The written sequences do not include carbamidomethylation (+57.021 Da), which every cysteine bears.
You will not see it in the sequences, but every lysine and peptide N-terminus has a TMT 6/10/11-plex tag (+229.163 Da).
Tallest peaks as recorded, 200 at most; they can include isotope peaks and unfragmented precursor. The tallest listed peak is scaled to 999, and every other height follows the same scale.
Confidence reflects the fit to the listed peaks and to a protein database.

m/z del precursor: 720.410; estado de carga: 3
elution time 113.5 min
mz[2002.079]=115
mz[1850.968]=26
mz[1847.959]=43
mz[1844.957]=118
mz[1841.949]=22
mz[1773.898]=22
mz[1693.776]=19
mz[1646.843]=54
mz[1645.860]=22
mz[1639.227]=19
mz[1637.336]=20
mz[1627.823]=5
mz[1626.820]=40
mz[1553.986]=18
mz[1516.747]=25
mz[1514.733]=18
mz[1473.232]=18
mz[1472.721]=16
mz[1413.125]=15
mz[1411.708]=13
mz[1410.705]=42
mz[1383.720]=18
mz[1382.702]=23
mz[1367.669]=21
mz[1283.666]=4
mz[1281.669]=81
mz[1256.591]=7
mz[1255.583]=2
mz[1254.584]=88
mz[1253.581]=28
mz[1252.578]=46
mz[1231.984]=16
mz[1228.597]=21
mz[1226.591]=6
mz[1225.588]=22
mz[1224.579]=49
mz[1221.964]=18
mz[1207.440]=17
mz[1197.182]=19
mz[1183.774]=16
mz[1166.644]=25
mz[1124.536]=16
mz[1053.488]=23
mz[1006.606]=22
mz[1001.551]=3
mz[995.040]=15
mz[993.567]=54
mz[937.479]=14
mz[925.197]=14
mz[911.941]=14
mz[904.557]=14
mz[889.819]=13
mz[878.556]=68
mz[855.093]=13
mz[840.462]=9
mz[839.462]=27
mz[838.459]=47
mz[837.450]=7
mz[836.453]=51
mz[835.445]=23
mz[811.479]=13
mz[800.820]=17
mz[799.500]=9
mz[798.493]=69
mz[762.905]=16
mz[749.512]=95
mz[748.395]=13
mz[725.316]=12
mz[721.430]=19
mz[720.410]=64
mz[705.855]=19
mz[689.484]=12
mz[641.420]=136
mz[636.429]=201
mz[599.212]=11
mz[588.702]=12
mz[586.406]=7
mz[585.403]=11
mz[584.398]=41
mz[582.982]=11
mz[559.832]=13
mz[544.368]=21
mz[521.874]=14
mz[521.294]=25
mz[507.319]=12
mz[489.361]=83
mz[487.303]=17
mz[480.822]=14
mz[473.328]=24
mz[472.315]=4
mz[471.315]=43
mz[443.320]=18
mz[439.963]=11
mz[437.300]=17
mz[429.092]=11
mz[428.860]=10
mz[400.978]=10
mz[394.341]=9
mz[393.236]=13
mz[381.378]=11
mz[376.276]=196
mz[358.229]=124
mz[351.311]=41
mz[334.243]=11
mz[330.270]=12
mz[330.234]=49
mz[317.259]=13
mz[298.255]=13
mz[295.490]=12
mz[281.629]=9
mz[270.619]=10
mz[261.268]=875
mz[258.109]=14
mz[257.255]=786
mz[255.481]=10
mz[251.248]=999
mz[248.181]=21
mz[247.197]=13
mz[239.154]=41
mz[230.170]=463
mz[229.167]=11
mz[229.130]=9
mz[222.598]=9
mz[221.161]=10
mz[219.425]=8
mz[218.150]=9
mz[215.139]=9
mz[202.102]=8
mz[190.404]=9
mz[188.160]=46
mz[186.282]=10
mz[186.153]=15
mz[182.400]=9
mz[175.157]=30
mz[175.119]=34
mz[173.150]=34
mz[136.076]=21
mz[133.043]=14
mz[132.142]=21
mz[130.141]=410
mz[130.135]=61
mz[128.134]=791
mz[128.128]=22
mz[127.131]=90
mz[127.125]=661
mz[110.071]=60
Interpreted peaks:
376.276: y1 +K
489.361: y2 +I
636.429: y3 +F
749.512: y4 +I
1006.606: y6 +QE
1166.644: y7 +C
358.229: b1 +Q
521.294: b2 +Y
878.556: b3 +K
993.567: b4 +D
1281.669: b6 +CQ
1410.705: b7 +E
705.855: b7++
330.234: a1
720.410: precursor+++
133.043: imm(C(cam))
136.076: imm(Y)
230.170: cleaved tag
127.125: tag reporter
127.131: tag reporter
128.128: tag reporter
128.134: tag reporter
130.135: tag reporter
130.141: tag reporter
1411.708: b7 isotope
Match: QYKDCQEIFIK [very high]
Modifications: only the fixed ones
Elemental formula: C90[13C]12H162N19[15N]3O26S
Intensity explained: 41%
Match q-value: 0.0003
Precursor neutral mass: 2158.208 Da
Order not fixed by the main ion series: none

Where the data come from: The biological source of the sample is Mytilus galloprovincialis. Experimental condition: run type: fraction series; material: gills; mixed conditions: control, solvent control (acetone) and TDCPP 10 µg/L at 7 and 28 days; extract: high pH reversed-phase peptide fraction; fraction: fraction 5. Protein digestion was performed with trypsin. Spectra were acquired on LTQ Orbitrap Elite.